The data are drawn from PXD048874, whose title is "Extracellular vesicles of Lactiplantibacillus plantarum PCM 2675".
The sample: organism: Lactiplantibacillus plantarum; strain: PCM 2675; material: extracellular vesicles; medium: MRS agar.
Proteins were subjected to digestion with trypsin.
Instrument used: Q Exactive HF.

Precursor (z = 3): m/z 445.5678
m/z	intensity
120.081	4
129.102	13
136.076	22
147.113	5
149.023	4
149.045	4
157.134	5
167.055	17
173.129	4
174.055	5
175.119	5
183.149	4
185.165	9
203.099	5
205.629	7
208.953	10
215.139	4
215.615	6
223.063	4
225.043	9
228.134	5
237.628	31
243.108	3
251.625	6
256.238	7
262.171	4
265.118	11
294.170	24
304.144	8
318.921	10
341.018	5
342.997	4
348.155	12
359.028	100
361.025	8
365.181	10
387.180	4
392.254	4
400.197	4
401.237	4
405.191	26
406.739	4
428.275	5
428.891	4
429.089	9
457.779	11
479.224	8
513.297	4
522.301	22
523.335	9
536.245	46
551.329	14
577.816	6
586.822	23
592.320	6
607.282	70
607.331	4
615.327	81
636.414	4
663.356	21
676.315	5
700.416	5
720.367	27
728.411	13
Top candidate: M[+15.9949]RTPIIAGNW[+31.9898]K
Probability: 0.90
Other possibilities: none found
Modified residues: oxidation on M1 and dioxidation on W10
Elemental formula: C58H95N17O17S
Precursor mass error: +0.2 ppm
Matched intensity: 43%
Identified fragments:
120.081	4	none
129.102	13	y1-H2O
136.076	22	none
147.113	5	y1
149.023	4	none
149.045	4	none
157.134	5	none
167.055	17	none
173.129	4	none
174.055	5	none
175.119	5	none
183.149	4	none
185.165	9	none
203.099	5	b3++
205.629	7	none
208.953	10	none
215.139	4	none
215.615	6	none
223.063	4	none
225.043	9	none
228.134	5	none
237.628	31	none
243.108	3	int AGN
251.625	6	b4++
256.238	7	none
262.171	4	none
265.118	11	none
294.170	24	none
304.144	8	b2
318.921	10	none
341.018	5	none
342.997	4	none
348.155	12	y2-NH3
359.028	100	none
361.025	8	none
365.181	10	y2
387.180	4	b3-H2O
392.254	4	none
400.197	4	none
401.237	4	none
405.191	26	b3
406.739	4	none
428.275	5	none
428.891	4	none
429.089	9	none
457.779	11	none
479.224	8	y3
513.297	4	none
522.301	22	none
523.335	9	none
536.245	46	y4
551.329	14	b5-CH4SO
577.816	6	none
586.822	23	none
592.320	6	none
607.282	70	y5
607.331	4	none
615.327	81	b5
636.414	4	none
663.356	21	none
676.315	5	none
700.416	5	a6
720.367	27	y6
728.411	13	b6